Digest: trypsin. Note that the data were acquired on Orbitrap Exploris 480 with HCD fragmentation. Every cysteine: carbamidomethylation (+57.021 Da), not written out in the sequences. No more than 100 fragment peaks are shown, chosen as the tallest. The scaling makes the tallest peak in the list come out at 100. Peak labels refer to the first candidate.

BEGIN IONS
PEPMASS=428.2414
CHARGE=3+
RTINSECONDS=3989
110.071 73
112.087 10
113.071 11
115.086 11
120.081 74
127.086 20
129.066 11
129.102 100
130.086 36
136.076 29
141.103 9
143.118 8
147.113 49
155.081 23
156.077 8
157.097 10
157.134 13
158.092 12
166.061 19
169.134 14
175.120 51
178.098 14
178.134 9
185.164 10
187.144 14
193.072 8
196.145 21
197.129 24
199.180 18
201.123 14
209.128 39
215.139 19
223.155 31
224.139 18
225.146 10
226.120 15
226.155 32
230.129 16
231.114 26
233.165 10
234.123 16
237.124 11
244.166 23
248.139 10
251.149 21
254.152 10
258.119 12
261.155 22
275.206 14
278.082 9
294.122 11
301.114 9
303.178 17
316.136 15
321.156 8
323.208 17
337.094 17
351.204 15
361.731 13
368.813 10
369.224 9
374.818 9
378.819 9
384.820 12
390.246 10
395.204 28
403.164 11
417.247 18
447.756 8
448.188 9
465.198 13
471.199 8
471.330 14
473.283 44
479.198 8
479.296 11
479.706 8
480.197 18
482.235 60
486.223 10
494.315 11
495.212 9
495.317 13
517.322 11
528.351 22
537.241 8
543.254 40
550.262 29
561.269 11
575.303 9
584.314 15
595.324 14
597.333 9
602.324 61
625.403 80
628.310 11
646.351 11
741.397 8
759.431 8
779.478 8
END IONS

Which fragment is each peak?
[(147.11, "y1"), (275.21, "y2"), (471.33, "y4"), (528.35, "y5"), (625.40, "y6"), (361.73, "y7²⁺"), (779.48, "y8"), (390.25, "y8²⁺"), (447.76, "y9²⁺"), (561.27, "b5"), (129.10, "y1-H2O"), (130.09, "y1-NH3"), (543.25, "b5-H2O"), (248.14, "a2"), (254.15, "internal GPV"), (351.20, "internal PGPV"), (479.30, "internal PGPVK"), (120.08, "imm(F)")]

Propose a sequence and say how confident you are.
QFIDGPPGPVKK
Reliability: 0.99

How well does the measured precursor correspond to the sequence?
The computed m/z is 428.2433; the error is therefore -4.5 ppm.

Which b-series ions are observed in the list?
b5.